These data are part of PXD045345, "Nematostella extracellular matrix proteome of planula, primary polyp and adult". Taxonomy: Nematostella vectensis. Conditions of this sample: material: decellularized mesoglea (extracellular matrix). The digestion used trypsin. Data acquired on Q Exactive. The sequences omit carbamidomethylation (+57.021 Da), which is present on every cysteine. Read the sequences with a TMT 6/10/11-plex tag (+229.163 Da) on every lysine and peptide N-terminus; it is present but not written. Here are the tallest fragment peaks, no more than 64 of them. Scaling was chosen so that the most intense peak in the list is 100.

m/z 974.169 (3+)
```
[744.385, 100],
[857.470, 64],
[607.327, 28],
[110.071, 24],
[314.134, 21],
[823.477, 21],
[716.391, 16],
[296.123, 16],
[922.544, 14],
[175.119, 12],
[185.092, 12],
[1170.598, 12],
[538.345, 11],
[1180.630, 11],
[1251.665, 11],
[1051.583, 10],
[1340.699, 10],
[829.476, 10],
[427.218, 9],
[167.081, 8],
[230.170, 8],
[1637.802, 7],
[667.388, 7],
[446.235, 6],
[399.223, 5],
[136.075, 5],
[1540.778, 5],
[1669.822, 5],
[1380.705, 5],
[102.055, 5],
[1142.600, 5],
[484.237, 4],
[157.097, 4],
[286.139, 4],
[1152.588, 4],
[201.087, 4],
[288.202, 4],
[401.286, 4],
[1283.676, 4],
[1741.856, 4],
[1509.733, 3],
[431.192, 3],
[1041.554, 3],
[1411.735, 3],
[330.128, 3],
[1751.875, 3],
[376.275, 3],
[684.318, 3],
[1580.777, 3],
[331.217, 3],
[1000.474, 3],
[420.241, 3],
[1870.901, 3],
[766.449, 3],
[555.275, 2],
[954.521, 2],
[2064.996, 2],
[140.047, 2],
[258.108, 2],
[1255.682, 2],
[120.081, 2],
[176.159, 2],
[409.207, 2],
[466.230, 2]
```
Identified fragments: y1 +R = 175.119 | y2 +L = 288.202 | y3 +L = 401.286 | y4 +H = 538.345 | y5 +E = 667.388 | y6 +V = 766.449 | y7 +G = 823.477 | y8 +V = 922.544 | y9 +E = 1051.583 | y10 +E = 1180.630 | y11 +A = 1251.665 | y12 +E = 1380.705 | y14 +AE = 1580.777 | y15 +G = 1637.802 | b1 +T = 331.217 | b3 +FE = 607.327 | b4 +H = 744.385 | b5 +I = 857.470 | b6 +P = 954.521 | b7 +S = 1041.554 | b8 +E = 1170.598 | b9 +I = 1283.676 | b10 +G = 1340.699 | b11 +A = 1411.735 | b12 +E = 1540.778 | b13 +E = 1669.822 | b8-H2O = 1152.588 | a4 = 716.391 | a5 = 829.476 | a8 = 1142.600 | a9 = 1255.682 | VG internal = 157.097 | PS-H2O internal = 167.081 | PS internal = 185.092 | AE internal = 201.087 | GAE internal = 258.108 | EVG internal = 286.139 | PSE-H2O internal = 296.123 | PSE internal = 314.134 | AEE internal = 330.128 | IPSE internal = 427.218 | PSEIG internal = 484.237 | PSEIGA internal = 555.275 | immonium E = 102.055 | immonium H = 110.071 | immonium F = 120.081 | whole tag = 230.170
Candidates: {"TFEHIPSEIGAEEAEEVGVEHLLR": "99%"}
Calculated monoisotopic mass: 2919.4817 Da; Protein's organism: Nematostella vectensis; Precursor neutral mass: 2919.485 Da